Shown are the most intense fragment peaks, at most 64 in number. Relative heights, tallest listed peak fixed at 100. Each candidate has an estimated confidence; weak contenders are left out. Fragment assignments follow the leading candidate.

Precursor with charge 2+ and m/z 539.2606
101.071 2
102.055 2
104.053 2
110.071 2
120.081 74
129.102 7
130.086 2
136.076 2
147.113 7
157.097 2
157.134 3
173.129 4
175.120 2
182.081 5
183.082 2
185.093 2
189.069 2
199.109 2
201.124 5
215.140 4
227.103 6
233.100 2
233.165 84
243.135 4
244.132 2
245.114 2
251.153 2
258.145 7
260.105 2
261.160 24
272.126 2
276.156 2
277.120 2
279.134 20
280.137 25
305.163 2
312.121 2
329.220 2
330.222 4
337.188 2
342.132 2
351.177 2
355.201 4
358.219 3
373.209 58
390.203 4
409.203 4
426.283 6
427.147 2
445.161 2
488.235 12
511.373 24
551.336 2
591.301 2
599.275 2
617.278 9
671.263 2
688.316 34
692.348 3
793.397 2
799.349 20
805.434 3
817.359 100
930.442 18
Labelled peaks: Imm-E 102.055 | Imm-F 120.081 | y1-H2O 129.102 | y1-NH3 130.086 | y1 147.113 | int(PE-CO) 199.109 | int(LE-CO) 215.140 | int(PE) 227.103 | a2 233.165 | int(LE) 243.135 | y2-H2O 258.145 | b2 261.160 | y2 276.156 | int(EDP) 342.132 | y3-H2O 355.201 | y3 373.209 | b3 390.203 | y4 488.235 | y5 617.278 | y6 688.316 | y7-H2O 799.349 | y7 817.359 | y8 930.442
Candidate: FLEAEDPEK (99%)
Modified residues: none
Mass error: +3.7 ppm
Bonds covered: 8 of 8
Observed mass: 1076.507 Da
Residues the ladder does not order: none

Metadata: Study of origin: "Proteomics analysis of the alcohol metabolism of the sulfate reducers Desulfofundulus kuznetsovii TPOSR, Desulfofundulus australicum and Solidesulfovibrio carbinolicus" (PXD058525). Sample details: organism: Desulfofundulus kuznetsovii; strain: TPOSR; material: cells; genotype: wild type; treatment: electron donor: butanol; dose: 5 mM; medium: sulfate basal medium with cobalt and vitamin B12; time: mid-exponential phase; setting: 55 °C. The enzyme used for digestion was trypsin. Measured on Orbitrap Exploris 480 (HCD).